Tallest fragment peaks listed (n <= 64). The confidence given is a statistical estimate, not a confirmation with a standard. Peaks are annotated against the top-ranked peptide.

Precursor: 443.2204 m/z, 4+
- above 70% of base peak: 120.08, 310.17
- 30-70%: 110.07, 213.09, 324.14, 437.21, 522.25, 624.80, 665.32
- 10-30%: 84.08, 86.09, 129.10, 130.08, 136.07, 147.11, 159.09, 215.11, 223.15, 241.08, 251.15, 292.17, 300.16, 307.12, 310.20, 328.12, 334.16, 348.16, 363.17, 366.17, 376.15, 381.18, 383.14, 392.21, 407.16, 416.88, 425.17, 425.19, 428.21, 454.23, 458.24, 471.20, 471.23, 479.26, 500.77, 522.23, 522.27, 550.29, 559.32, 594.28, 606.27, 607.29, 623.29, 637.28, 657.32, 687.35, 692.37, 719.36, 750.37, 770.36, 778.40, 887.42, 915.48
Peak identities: 120.08 is imm(F), 310.17 is y2, 522.25 is y4, 110.07 is imm(H), 624.80 is b10²⁺, 437.21 is HIAD internal, 750.37 is y6, 136.07 is imm(Y), 147.11 is y1, 479.26 is DLHL internal, 887.42 is y7, 637.28 is y5, 770.36 is b6, 84.08 is imm(K-NH3), 129.10 is y1-H2O, 376.15 is PDY internal, 334.16 is b2, 292.17 is y2-H2O, 159.09 is imm(W), 416.88 is b10³⁺
Rank 1: FWHIADLHLDPDYK (confidence 0.99)
Monoisotopic mass: 1768.8573 Da; Share of listed intensity explained: 44%; Backbone bonds with an ion: 8 of 13; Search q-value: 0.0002; Species: Homo sapiens; Observed mass: 1768.852 Da; Residues the ladder does not order: F1-W2, H3-D6, P11-D12

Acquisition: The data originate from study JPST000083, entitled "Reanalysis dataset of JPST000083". The sample was taken from Homo sapiens. iPSC protein digest analysed without prefractionation on a two-meter monolithic silica C18 capillary column coupled to a TripleTOF 5600; data searched with ProteinPilot, X!Tandem and Comet against UniProt/Swiss-Prot human. Sample conditions: strain: 414C2 induced pluripotent stem cell line; material: cells. Digestion was done with trypsin. Spectra from TripleTOF 5600.